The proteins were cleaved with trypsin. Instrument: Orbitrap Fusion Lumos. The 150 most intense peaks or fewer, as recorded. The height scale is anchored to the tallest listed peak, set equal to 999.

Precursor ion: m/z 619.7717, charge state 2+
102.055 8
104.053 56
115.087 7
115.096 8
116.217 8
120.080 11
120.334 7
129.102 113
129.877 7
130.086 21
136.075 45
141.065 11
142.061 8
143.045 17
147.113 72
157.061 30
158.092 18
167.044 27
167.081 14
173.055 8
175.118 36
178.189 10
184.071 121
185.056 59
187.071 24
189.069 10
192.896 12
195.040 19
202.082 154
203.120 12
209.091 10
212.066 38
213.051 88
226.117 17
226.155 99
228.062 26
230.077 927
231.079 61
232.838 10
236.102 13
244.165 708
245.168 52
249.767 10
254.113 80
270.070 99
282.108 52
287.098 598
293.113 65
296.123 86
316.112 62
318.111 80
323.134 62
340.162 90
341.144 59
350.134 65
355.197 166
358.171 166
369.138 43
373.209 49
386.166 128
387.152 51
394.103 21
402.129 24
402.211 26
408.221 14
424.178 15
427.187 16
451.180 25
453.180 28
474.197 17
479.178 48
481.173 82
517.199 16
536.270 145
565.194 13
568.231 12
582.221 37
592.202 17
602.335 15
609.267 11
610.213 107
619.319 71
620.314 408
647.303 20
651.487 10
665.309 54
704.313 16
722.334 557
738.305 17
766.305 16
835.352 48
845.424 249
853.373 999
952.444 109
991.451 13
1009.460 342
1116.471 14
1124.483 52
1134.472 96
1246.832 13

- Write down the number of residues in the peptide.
  Peptide length = 11 residues.

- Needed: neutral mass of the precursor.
  1237.529 Da, where the mass equals 2 times (m/z − 1.00728).

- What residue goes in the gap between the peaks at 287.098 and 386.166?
  Taking the difference yields 99.068, in agreement with valine (V), residue mass 99.068.

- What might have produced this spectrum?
  NDGVMGEYEPK
Probability: 99%
Close rivals: none found

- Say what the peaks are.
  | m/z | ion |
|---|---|
| 102.06 | imm E |
| 104.05 | imm M |
| 129.10 | y1-H2O |
| 130.09 | y1-NH3 |
| 136.08 | imm Y |
| 147.11 | y1 |
| 173.06 | int DG |
| 187.07 | int GE |
| 189.07 | int MG |
| 202.08 | a2 |
| 212.07 | b2-H2O |
| 213.05 | b2-NH3 |
| 226.16 | y2-H2O |
| 230.08 | b2 |
| 231.08 | b2 isotope |
| 244.17 | y2 |
| 245.17 | y2 isotope |
| 270.07 | b3-NH3 |
| 287.10 | b3 |
| 293.11 | int EY |
| 318.11 | int MGE |
| 350.13 | int GEY |
| 355.20 | y3-H2O |
| 358.17 | a4 |
| 369.14 | b4-NH3 |
| 373.21 | y3 |
| 386.17 | b4 |
| 427.19 | y7^2 |
| 479.18 | int GEYE |
| 481.17 | int MGEY |
| 536.27 | y4 |
| 647.30 | y5-H2O |
| 665.31 | y5 |
| 722.33 | y6 |
| 853.37 | y7 |
| 952.44 | y8 |
| 991.45 | y9-H2O |
| 1009.46 | y9 |
| 1124.48 | y10 |